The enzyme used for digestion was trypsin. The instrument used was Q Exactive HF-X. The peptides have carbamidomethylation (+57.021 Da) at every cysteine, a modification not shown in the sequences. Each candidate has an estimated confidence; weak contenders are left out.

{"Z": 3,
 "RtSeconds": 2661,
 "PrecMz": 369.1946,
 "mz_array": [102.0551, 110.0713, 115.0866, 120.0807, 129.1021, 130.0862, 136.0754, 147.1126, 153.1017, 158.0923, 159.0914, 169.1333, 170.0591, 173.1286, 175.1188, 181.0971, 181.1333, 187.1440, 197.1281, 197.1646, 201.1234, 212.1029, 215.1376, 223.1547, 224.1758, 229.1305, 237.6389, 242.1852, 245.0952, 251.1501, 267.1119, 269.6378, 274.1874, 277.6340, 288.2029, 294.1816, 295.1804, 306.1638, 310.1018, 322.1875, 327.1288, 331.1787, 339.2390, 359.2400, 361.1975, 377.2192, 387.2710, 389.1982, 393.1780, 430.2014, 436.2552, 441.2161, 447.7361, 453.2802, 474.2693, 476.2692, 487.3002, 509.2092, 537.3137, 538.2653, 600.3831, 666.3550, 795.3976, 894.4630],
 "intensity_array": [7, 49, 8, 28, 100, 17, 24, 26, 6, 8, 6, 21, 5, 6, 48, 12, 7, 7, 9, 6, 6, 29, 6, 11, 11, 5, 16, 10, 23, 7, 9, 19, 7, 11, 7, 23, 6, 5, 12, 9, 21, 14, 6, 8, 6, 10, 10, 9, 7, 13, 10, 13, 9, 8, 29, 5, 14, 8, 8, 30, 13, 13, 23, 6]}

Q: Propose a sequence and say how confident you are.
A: KLPNDPM(ox)FK
Estimated confidence: 99%

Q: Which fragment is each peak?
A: 120.0807 is imm F | 129.1021 is y1-H2O | 130.0862 is y1-NH3 | 147.1126 is y1 | 224.1758 is b2-H2O | 237.6389 is y4-CH4SO++ | 242.1852 is b2 | 269.6378 is y4++ | 294.1816 is y2 | 327.1288 is internal PND | 339.2390 is b3 | 377.2192 is y3-CH4SO | 436.2552 is b4-NH3 | 441.2161 is y3 | 453.2802 is b4 | 474.2693 is y4-CH4SO | 538.2653 is y4

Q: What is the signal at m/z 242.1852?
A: The ion b2 accounts for m/z 242.1852: the first 2 residues (KL), charge 1+.

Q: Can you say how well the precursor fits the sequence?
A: Theoretical m/z = 369.1952, thus error = -1.6 ppm.

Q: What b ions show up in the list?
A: b2, b3 and b4.